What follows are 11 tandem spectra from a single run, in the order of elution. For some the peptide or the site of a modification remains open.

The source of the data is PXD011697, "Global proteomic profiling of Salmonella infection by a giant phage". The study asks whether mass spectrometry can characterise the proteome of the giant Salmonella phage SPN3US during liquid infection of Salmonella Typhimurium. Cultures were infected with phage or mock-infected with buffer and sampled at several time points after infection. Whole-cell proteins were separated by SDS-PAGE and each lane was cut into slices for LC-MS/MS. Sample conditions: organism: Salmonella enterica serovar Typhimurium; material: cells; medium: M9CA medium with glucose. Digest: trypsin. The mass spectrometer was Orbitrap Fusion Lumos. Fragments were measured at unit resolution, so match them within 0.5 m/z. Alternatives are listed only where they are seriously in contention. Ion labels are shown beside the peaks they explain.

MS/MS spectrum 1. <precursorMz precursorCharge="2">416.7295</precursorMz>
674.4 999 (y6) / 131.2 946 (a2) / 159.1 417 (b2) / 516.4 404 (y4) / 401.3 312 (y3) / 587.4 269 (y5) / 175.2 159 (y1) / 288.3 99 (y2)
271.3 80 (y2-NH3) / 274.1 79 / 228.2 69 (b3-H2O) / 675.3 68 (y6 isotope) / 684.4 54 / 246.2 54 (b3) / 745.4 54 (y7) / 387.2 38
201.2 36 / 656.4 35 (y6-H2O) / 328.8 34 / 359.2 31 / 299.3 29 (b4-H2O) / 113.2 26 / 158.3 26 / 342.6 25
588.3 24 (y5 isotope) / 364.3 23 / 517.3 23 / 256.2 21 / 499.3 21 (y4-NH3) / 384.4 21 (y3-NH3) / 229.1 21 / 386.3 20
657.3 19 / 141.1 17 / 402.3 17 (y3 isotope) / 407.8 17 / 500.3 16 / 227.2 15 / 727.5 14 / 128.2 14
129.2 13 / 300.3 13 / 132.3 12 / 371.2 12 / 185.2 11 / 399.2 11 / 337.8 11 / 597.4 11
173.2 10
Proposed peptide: SASADILR
Reliability: 98%
Modified residues: none
Error: -0.7 ppm

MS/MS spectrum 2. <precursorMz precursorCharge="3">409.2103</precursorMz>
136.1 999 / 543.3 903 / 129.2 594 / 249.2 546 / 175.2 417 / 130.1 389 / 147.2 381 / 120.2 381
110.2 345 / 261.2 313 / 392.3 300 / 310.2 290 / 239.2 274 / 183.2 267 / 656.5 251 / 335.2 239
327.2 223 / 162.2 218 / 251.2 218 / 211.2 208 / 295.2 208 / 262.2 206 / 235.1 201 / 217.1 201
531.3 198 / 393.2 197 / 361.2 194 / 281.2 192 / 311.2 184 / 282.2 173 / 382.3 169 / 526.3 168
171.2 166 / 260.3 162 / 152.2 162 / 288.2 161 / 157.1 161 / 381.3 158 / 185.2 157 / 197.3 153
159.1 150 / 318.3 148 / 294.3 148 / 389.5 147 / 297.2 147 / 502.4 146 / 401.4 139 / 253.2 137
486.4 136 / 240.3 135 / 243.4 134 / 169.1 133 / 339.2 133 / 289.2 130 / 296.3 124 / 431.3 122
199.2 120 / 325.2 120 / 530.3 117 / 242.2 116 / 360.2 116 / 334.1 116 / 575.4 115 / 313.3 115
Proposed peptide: unidentified

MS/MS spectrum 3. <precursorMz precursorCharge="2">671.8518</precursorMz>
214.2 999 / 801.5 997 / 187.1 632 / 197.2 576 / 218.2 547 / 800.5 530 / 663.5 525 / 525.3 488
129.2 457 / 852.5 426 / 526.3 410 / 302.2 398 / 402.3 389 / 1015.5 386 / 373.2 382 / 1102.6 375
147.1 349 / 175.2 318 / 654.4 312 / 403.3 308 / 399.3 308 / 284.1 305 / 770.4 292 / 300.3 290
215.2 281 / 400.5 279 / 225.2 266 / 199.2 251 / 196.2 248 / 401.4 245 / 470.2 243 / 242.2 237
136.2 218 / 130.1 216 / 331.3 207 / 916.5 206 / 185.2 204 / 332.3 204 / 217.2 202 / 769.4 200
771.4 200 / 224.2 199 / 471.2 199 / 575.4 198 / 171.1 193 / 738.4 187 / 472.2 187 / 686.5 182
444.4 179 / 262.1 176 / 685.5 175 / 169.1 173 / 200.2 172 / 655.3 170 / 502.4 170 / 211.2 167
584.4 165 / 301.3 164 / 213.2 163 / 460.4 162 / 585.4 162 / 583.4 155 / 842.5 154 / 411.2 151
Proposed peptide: unidentified

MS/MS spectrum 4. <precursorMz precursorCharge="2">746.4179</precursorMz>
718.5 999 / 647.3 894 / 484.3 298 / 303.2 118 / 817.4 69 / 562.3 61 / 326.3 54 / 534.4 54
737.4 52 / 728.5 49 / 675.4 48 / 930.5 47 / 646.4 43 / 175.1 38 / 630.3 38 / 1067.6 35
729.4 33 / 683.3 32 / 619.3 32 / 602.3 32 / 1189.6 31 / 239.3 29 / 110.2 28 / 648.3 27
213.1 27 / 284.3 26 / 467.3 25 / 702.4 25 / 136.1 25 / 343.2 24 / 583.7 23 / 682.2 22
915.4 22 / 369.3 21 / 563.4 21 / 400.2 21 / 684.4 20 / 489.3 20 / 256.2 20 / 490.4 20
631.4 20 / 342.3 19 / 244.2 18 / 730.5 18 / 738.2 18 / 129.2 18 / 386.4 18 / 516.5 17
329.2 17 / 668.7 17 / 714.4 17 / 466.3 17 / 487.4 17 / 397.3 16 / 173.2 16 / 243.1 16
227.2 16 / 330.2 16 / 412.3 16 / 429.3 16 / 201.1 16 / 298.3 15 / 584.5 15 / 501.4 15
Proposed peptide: unassigned

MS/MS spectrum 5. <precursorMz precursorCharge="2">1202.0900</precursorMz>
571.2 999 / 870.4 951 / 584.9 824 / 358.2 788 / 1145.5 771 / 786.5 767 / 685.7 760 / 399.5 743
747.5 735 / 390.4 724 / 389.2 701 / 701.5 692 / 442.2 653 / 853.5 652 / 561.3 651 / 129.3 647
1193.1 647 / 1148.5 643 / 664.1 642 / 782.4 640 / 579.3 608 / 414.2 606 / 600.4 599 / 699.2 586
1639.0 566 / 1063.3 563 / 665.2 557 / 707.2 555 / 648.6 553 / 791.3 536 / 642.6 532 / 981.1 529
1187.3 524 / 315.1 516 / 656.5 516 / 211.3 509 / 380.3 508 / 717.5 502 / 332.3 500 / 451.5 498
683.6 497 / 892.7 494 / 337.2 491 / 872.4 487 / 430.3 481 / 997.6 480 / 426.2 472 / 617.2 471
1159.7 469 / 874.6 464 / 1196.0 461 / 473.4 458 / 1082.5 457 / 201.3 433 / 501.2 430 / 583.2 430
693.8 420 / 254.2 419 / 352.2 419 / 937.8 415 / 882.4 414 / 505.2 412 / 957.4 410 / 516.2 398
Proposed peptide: no reliable match

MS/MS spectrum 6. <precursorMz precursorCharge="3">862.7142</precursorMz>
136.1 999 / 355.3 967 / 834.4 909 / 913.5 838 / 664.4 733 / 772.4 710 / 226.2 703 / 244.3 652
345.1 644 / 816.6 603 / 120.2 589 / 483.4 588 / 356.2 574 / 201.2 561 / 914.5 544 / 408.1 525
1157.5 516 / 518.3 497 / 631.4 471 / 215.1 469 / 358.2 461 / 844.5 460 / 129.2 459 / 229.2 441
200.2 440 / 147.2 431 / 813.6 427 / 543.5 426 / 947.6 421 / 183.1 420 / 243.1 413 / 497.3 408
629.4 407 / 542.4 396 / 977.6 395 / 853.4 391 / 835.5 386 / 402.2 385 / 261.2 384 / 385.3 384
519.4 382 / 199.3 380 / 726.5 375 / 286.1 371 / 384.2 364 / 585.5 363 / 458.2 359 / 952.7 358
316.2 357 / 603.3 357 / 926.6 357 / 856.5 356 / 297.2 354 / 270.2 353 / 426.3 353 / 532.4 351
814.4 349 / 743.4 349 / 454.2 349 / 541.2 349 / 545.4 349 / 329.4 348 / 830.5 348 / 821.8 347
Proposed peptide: unidentified

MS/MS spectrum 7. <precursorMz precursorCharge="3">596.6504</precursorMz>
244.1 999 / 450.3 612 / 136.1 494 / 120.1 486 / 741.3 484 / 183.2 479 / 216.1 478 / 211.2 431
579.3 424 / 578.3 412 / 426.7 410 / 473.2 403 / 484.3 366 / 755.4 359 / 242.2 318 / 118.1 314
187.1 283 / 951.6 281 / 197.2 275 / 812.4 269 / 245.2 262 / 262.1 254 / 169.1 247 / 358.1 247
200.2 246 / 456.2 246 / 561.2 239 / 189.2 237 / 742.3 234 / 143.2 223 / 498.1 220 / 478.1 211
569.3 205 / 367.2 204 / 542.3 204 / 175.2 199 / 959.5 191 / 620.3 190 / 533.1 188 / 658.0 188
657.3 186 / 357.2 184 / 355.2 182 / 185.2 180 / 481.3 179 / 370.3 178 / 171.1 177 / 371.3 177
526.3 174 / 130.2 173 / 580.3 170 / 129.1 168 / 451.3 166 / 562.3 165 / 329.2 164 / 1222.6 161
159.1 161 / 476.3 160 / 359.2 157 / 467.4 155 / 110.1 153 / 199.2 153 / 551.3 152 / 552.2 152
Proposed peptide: none found

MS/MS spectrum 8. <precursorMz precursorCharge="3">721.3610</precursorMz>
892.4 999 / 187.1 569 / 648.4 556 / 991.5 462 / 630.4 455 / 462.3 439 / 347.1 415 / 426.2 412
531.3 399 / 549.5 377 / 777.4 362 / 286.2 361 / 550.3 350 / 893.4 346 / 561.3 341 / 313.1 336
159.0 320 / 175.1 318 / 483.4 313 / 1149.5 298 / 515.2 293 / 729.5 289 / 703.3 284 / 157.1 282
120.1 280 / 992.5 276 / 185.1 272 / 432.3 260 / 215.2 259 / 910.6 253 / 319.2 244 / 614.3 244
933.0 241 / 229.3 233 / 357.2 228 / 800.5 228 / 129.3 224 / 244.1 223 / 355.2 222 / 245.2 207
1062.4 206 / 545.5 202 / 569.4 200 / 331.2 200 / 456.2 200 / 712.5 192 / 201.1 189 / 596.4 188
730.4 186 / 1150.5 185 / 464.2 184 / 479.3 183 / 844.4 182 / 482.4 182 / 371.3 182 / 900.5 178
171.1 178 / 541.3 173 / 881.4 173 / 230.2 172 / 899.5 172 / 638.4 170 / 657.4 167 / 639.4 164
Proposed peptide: unassigned

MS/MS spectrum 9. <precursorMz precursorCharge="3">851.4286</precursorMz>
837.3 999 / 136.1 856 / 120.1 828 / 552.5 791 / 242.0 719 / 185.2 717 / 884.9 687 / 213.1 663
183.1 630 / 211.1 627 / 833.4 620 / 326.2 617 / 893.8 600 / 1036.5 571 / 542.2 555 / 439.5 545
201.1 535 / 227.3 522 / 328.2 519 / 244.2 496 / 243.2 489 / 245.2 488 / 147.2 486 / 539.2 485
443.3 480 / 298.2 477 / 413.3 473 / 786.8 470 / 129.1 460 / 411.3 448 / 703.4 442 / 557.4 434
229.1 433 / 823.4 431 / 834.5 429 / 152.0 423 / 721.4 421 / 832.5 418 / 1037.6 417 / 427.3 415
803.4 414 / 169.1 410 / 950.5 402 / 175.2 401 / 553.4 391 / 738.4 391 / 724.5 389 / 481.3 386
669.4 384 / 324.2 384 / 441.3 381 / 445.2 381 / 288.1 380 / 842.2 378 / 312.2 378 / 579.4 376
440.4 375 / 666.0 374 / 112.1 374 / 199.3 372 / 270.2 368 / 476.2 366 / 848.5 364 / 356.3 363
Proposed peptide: unknown

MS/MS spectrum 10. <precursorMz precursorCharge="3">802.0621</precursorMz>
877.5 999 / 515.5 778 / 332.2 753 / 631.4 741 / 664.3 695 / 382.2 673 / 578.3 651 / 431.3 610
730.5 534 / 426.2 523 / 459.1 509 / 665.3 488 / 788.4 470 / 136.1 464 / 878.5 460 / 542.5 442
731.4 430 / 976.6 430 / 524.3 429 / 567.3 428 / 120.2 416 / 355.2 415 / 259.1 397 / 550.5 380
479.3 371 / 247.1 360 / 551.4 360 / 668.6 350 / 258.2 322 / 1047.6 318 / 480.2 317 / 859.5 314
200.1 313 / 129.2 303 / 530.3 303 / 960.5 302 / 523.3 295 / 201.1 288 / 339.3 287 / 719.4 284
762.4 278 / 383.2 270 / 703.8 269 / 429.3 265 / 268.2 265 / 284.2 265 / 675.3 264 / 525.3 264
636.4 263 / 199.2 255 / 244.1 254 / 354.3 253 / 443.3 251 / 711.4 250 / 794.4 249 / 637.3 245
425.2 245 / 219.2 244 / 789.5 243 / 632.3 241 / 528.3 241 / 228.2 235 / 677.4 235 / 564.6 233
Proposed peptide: unidentified

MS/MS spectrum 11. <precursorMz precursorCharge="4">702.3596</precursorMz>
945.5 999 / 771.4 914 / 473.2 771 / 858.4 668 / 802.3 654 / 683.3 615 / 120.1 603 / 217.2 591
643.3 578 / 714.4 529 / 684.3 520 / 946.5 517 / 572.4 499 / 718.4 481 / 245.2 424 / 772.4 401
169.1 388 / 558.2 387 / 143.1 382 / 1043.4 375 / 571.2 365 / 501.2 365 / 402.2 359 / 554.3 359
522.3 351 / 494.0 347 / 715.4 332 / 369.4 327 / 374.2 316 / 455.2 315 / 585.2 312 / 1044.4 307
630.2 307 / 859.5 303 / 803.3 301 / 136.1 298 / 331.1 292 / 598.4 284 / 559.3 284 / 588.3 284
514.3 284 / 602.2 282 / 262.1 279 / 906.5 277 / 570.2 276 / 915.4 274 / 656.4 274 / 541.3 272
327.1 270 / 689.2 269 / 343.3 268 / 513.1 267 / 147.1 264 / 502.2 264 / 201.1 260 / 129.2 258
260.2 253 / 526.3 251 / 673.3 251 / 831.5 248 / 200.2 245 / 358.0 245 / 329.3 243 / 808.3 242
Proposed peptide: unidentified